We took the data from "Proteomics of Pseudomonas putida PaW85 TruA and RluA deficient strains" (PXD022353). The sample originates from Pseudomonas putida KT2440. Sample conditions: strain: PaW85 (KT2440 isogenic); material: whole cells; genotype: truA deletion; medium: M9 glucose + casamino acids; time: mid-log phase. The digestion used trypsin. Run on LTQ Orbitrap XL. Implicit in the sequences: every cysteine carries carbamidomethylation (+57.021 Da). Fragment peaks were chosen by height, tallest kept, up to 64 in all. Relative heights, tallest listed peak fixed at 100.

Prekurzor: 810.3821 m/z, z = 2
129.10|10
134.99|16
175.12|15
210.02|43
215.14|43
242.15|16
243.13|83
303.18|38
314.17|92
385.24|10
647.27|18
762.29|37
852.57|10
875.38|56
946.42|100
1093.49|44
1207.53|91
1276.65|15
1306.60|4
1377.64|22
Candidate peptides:
* IEAVNFALDNDDGAR (fairly high, 90%)
Modified residues: none; Formula: C68H106N20O26; Calculated monoisotopic mass: 1618.7587 Da; Explained intensity: 84%; Bond coverage: 10 of 14; Source protein: Putative phosphoenolpyruvate synthase regulatory protein (PP_2081, Q88L54); Residues: 125-139; Species: Pseudomonas putida; Measured neutral mass: 1618.750 Da; Order not fixed by the main ion series: I1-E2, N10-D12, G13-A14
Peaks accounted for: 946.42: y9, 314.17: b3, 1207.53: y11, 243.13: b2, 875.38: y8, 1093.49: y10, 215.14: a2, 303.18: y3, 762.29: y7, 1377.64: y13, 647.27: y6, 175.12: y1, 1306.60: y12